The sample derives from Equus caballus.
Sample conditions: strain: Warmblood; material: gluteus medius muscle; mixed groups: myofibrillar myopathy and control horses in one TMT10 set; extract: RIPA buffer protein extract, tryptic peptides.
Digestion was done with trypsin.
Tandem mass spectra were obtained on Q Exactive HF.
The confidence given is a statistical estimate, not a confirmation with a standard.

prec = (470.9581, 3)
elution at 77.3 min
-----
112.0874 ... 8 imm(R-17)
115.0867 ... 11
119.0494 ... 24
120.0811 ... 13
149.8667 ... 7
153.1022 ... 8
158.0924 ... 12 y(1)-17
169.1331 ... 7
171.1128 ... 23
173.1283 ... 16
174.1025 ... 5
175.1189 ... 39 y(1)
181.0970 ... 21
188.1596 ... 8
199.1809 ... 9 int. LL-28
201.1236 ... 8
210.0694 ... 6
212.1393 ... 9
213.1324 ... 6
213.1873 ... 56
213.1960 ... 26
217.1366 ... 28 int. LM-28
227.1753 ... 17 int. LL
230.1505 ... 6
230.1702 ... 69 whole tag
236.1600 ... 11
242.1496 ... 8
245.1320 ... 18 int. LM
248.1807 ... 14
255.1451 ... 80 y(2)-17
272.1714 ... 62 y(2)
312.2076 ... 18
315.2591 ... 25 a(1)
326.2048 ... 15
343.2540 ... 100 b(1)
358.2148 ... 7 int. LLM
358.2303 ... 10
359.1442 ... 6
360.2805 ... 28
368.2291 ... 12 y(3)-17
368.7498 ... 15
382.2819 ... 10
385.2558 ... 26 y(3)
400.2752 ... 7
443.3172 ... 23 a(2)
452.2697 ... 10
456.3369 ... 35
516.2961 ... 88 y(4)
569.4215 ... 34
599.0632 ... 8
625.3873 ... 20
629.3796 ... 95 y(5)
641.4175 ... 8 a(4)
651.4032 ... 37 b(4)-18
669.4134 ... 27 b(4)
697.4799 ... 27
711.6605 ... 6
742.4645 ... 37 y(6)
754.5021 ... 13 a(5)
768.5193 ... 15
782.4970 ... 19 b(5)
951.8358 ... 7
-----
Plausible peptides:
  [TMT6plex]-IQPTLLMIPR - almost certain
Chemical formula: C62[13C]4H116N15[15N]O15S
Theoretical neutral mass: 1409.8631 Da
Intensity explained: 60%
Protein: Serpin family G member 1 (SERPING1, F7CZW9)
Precursor neutral mass: 1409.852 Da
Stretches of unproven order: Q2-T4